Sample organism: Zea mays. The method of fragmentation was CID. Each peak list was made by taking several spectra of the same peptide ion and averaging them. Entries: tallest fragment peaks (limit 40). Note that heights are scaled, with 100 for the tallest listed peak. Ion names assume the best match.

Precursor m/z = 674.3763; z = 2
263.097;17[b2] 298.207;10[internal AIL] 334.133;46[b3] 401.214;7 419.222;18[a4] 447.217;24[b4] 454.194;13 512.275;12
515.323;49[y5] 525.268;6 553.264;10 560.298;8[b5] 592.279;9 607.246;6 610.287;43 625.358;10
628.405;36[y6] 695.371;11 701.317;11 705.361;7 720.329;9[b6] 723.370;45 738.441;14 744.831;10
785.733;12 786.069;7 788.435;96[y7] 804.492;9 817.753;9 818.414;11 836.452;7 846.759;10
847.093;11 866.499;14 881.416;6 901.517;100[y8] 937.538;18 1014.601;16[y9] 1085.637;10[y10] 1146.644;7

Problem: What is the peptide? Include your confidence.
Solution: FDAILC(cam)IGAVIR
Match confidence: firm

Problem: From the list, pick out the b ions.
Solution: b2, b3, b4, b5 and b6.

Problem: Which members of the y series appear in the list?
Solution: y5, y6, y7, y8, y9 and y10.

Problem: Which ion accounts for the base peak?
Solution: m/z 901.517 represents y8, namely the last 8 residues (LCIGAVIR), charge 1+.